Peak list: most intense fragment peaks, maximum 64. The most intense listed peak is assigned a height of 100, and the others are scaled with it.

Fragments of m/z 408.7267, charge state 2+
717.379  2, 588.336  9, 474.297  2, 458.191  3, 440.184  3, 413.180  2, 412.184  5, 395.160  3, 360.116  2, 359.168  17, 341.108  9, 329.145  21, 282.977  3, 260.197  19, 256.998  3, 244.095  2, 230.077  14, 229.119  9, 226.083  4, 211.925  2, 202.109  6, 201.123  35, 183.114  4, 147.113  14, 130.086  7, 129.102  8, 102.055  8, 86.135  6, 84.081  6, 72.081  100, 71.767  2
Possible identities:
  VENDVLK (99%)
Mods: none
Elemental formula: C35H61N9O13
Monoisotopic mass: 815.4389 Da
Mass error: -0.0 ppm
Backbone bonds with an ion: 6 of 6
Source protein: Aminopeptidase (pepN, A0A0H2ZN13)
Protein's organism: Streptococcus pneumoniae
Observed mass: 815.439 Da
Residues whose order the peaks leave open: none
Ions assigned: 72.081 = V immonium | 84.081 = K-17 immonium | 102.055 = E immonium | 129.102 = y1-18 | 130.086 = y1-17 | 147.113 = y1 | 201.123 = a2 | 226.083 = int. EN-18 | 229.119 = b2 | 230.077 = int. ND | 244.095 = int. EN | 260.197 = y2 | 329.145 = int. NDV | 440.184 = b4-18 | 458.191 = b4 | 474.297 = y4 | 588.336 = y5 | 717.379 = y6

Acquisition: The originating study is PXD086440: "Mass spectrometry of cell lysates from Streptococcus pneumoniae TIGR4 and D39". Organisms in this study: Streptococcus pneumoniae TIGR4 and Streptococcus pneumoniae D39. Enzymatic digestion was performed using trypsin. The experiment used Q Exactive HF as its mass spectrometer.